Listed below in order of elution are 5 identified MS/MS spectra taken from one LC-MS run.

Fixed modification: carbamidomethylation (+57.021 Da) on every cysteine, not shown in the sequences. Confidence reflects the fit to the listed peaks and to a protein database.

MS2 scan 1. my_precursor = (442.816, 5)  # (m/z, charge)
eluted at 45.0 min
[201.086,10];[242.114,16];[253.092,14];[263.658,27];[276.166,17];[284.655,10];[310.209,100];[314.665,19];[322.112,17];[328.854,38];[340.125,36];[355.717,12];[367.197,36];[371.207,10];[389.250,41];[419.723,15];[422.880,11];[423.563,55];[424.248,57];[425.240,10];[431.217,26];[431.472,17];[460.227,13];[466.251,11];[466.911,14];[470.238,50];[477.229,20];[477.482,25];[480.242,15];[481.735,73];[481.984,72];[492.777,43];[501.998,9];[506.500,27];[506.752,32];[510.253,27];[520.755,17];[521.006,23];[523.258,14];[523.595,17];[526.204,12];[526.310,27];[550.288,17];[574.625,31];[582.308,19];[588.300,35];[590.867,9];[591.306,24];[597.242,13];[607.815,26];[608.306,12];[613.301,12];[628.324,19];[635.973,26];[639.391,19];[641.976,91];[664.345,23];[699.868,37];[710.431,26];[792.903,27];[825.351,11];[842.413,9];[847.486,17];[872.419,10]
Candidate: [Carbamyl]-SGVSDHWALDDHHALHLTR 99%
Calculated mass: 2209.0413 Da
Labelled peaks: 276.166 y2, 389.250 y3, 526.310 y4, 263.658 y4²⁺, 639.391 y5, 710.431 y6, 355.717 y6²⁺, 847.486 y7, 424.248 y7²⁺, 492.777 y8²⁺, 328.854 y8³⁺, 550.288 y9²⁺, 367.197 y9³⁺, 664.345 y11²⁺, 699.868 y12²⁺, 466.911 y12³⁺, 792.903 y13²⁺, 574.625 y14³⁺, 641.976 y16³⁺, 322.112 SDH-H2O internal, 340.125 SDH internal, 371.207 WAL internal, 526.204 SDHW internal

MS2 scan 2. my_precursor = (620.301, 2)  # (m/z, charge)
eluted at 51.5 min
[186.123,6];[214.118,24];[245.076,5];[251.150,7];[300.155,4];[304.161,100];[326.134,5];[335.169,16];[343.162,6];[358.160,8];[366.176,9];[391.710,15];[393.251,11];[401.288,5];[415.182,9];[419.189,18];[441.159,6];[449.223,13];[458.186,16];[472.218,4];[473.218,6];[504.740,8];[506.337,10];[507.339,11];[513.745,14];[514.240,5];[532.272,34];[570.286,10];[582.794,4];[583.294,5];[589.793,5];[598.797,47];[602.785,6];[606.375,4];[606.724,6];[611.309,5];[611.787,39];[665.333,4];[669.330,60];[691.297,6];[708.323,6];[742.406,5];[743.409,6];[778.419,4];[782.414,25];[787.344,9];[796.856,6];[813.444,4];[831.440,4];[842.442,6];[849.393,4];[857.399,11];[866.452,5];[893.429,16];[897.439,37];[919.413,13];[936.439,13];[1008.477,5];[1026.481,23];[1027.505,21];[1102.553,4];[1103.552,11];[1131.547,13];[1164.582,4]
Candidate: [Carbamyl]-GLEDLHLDER 99%
Calculated mass: 1238.5891 Da
Labelled peaks: 304.161 y2, 419.189 y3, 532.272 y4, 669.330 y5, 335.169 y5²⁺, 782.414 y6, 391.710 y6²⁺, 897.439 y7, 449.223 y7²⁺, 1026.481 y8, 513.745 y8²⁺, 570.286 y9²⁺, 214.118 b2, 343.162 b3, 458.186 b4, 708.323 b6, 936.439 b8, 1008.477 y8-H2O, 504.740 y8-H2O²⁺, 186.123 a2, 611.787 precursor-NH3²⁺, 245.076 ED internal, 251.150 LH internal, 358.160 LED internal, 366.176 DLH internal

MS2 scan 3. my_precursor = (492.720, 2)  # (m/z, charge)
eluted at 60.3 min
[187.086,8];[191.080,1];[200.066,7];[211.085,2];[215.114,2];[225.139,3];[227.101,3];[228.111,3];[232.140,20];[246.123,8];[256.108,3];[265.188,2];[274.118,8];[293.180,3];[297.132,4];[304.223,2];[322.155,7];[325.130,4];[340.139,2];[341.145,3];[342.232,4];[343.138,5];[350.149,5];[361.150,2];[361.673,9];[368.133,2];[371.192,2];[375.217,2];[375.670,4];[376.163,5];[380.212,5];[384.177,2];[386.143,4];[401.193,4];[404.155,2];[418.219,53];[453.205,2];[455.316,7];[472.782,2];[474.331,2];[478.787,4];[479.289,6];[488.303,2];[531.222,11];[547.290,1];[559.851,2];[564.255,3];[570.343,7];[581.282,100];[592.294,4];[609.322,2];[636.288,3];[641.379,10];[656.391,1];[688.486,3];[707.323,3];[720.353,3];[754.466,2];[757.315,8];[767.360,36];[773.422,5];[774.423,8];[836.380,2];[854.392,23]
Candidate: [Carbamyl]-SSWYWGR 99%
Calculated mass: 983.4250 Da
Labelled peaks: 232.140 y2, 418.219 y3, 581.282 y4, 767.360 y5, 854.392 y6, 404.155 b3, 215.114 y2-NH3, 401.193 y3-NH3, 564.255 y4-NH3, 375.670 y5-NH3²⁺, 836.380 y6-H2O, 200.066 b2-H2O, 386.143 b3-H2O, 376.163 a3, 246.123 SW-CO internal, 256.108 SW-H2O internal, 274.118 SW internal, 322.155 WY-CO internal, 350.149 WY internal

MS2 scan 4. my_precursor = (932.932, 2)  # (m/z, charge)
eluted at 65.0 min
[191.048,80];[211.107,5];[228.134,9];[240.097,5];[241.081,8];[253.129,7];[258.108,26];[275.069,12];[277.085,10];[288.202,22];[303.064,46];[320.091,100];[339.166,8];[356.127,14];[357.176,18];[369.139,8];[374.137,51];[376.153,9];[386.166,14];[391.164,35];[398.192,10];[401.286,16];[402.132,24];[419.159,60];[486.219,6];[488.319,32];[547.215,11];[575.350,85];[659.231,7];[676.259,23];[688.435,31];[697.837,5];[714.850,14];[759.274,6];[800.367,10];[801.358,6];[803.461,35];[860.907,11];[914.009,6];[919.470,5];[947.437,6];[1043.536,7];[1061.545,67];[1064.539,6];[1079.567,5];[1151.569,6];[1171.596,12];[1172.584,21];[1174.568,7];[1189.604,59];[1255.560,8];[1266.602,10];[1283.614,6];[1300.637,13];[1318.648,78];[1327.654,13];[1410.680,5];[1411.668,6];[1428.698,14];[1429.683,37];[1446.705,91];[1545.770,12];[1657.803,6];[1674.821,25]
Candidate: [Carbamyl]-M[Oxidation]EVQEQEEDISSLIR 99%
Calculated mass: 1863.8520 Da
Labelled peaks: 288.202 y2, 401.286 y3, 488.319 y4, 575.350 y5, 688.435 y6, 803.461 y7, 1061.545 y9, 1189.604 y10, 1318.648 y11, 1446.705 y12, 1545.770 y13, 1674.821 y14, 191.048 b1, 320.091 b2, 419.159 b3, 547.215 b4, 676.259 b5, 1043.536 y9-H2O, 1171.596 y10-H2O, 1172.584 y10-NH3, 1300.637 y11-H2O, 1428.698 y12-H2O, 1429.683 y12-NH3, 714.850 y12-H2O²⁺, 659.231 b5-NH3, 391.164 a3, 228.134 VQ internal, 240.097 QE-H2O internal, 258.108 QE internal, 339.166 EVQ-H2O internal, 357.176 EVQ internal, 386.166 QEQ internal, 486.219 EVQE internal

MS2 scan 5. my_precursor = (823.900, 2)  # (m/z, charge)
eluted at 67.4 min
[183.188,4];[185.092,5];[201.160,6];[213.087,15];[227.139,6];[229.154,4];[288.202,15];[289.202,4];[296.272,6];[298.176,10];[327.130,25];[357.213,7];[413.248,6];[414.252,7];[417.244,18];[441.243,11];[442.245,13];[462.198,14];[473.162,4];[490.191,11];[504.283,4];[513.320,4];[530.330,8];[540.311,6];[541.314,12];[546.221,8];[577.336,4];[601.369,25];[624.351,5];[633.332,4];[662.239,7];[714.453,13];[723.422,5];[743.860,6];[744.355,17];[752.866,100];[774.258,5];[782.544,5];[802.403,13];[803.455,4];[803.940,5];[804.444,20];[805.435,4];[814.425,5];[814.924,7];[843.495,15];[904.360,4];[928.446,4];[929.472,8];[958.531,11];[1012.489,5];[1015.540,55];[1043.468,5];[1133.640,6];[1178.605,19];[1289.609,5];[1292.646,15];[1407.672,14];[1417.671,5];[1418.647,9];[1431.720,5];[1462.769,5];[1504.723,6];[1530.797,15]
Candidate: [Carbamyl]-VPDNYGDEIAIELR 99%
Calculated mass: 1645.7948 Da
Labelled peaks: 288.202 y2, 417.244 y3, 530.330 y4, 601.369 y5, 714.453 y6, 843.495 y7, 958.531 y8, 1015.540 y9, 1178.605 y10, 1292.646 y11, 1407.672 y12, 1504.723 y13, 752.866 y13²⁺, 413.248 y7-H2O²⁺, 743.860 y13-H2O²⁺, 744.355 y13-NH3²⁺, 185.092 PD-CO internal, 213.087 PD internal, 327.130 PDN internal, 490.191 PDNY internal, 662.239 PDNYGD internal

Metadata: The sample analysed here came from Homo sapiens. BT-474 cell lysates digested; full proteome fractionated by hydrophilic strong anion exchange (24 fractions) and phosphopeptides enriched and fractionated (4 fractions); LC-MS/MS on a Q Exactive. Digestion protease: trypsin. Fragmentation | HCD.